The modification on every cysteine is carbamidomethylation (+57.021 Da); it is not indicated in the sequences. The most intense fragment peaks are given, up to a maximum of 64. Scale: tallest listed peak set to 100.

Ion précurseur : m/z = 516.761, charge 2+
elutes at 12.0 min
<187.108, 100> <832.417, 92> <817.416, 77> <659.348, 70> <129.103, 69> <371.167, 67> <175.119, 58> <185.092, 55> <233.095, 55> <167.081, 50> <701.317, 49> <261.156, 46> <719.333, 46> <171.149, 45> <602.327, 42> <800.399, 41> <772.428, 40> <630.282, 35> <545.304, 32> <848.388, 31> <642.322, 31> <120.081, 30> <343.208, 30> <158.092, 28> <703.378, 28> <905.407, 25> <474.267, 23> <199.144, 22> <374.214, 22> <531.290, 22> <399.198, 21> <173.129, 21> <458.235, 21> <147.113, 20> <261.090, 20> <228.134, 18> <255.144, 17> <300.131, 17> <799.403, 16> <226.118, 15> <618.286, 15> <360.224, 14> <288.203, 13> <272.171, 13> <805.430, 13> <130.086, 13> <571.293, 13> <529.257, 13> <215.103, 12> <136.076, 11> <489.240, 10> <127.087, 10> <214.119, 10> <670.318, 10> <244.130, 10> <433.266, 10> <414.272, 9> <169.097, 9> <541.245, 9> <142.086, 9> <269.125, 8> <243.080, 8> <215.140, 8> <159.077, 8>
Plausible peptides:
- EMINANVNK | 0.99
Mods: none
Molecular formula: C42H73N13O15S
Calculated mass: 1031.5070 Da
Backbone bonds with an ion: 7 of 8
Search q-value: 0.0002
Protein match: (3R)-3-hydroxyacyl-CoA dehydrogenase (LOC552493, A0A7M7GJY4)
Protein positions: 125-133
Residues the ladder does not order: E1-M2
Assignments: y1-H2O 129.103, y1-NH3 130.086, y1 147.113, a2 233.095, b2-H2O 243.080, y2-NH3 244.130, b2 261.090, y2 261.156, internal NAN 300.131, y3 360.224, internal NANV 399.198, y4 474.267, b5-H2O 541.245, y5 545.304, y6-NH3 642.322, y6 659.348, y7 772.428

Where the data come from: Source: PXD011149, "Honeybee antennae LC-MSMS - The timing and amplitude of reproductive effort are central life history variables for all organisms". The sample originates from Apis mellifera. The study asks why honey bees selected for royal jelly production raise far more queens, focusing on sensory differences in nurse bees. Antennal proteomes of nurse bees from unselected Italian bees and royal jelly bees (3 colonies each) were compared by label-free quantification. The peptides come from proteins digested with trypsin. The data come from Q Exactive.